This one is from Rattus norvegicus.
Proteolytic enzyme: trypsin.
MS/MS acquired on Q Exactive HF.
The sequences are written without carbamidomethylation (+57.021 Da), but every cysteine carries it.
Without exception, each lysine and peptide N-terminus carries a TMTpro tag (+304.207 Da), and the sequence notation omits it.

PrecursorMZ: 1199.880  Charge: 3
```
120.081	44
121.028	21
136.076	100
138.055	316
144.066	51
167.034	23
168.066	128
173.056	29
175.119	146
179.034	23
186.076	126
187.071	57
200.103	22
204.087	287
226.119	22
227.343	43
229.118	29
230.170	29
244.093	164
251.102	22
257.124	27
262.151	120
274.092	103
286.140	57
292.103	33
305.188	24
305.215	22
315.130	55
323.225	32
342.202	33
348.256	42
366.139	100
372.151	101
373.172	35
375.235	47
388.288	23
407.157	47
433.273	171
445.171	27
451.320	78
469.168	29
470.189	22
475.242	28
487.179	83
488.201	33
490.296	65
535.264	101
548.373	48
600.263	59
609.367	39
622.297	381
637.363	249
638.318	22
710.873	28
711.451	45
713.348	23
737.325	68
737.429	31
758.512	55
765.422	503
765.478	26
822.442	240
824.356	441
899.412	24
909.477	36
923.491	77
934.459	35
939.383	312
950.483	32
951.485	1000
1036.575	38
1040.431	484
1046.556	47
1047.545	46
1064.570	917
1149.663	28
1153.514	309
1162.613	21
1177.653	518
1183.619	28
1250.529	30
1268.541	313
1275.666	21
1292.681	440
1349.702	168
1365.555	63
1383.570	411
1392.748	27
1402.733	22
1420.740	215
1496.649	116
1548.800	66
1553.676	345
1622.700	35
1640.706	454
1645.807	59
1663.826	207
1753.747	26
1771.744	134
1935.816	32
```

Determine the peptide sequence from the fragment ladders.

For precursor m/z 1199.880 and charge 3+: neutral mass 3596.618 Da.

From the C-terminus, the y series, with water plus one proton (19.018) as its origin:
y1 175.119: +156.101 = R
y2 262.151: +87.032 = S
y3 375.235: +113.084 = L/I
y4 535.264: +160.029 = C(+57.02)
y5 622.297: +87.033 = S
y6 737.325: +115.028 = D
y7 824.356: +87.031 = S
y8 939.383: +115.027 = D
y9 1040.431: +101.048 = T
y10 1153.514: +113.083 = L/I
y11 1268.541: +115.027 = D
y12 1383.570: +115.029 = D
y13 1496.649: +113.079 = L/I
y14 1553.676: +57.027 = G
y15 1640.706: +87.030 = S
y16 1771.744: +131.038 = M
Gap between the last y ion and the whole peptide (MH+): 1825.88 = residues left unassigned

b fragments, read from the N-terminus, starting with one proton (1.007):
b1 433.273: +432.266 = Q with the terminal +304.21
b2 490.296: +57.023 = G
b3 637.363: +147.067 = F
b4 765.422: +128.059 = Q
b5 822.442: +57.020 = G
b6 951.485: +129.043 = E
b7 1064.570: +113.085 = L/I
b8 1177.653: +113.083 = L/I
b9 1292.681: +115.028 = D
b10 1349.702: +57.021 = G
b11 1420.740: +71.038 = A
b12 1548.800: +128.060 = Q
b13 1663.826: +115.026 = D

From b 1663.826, y 1771.744 and the neutral mass: 163.06 = Y

The spectrum matches QGFQGELLDGAQDYMSGLDDLTDSDSCLSR, whose calculated mass is 3596.621 Da. The masses do not tell L from I, so that choice is not read from the ladders.

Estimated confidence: 0.99
What each peak is: Imm-F 120.081; Imm-Y 136.076; internal DG 173.056; y1+ 175.119; internal GE 187.071; internal AQ 200.103; internal LD 229.118; internal QD 244.093; internal GAQ 257.124; y2+ 262.151; internal LDG 286.140; tag ion 305.215; internal QGE 315.130; internal LLD 342.202; internal DGAQ 372.151; internal SGLD 373.172; y3+ 375.235; internal QDY 407.157; b1+ 433.273; b2+ 490.296; y4+ 535.264; a3+ 609.367; y5+ 622.297; b3+ 637.363; y6+ 737.325; a4+ 737.429; b4+ 765.422; b5+ 822.442; y7+ 824.356; a6+ 923.491; b6-NH3+ 934.459; y8+ 939.383; b6+ 951.485; a7+ 1036.575; y9+ 1040.431; b7-H2O+ 1046.556; b7-NH3+ 1047.545; b7+ 1064.570; a8+ 1149.663; y10+ 1153.514; b8+ 1177.653; y11-H2O+ 1250.529; y11+ 1268.541; b9+ 1292.681; b10+ 1349.702; y12-H2O+ 1365.555; y12+ 1383.570; a11+ 1392.748; b11-H2O+ 1402.733; b11+ 1420.740; y13+ 1496.649; b12+ 1548.800; y14+ 1553.676; y15-H2O+ 1622.700; y15+ 1640.706; b13-H2O+ 1645.807; b13+ 1663.826; y16-H2O+ 1753.747; y16+ 1771.744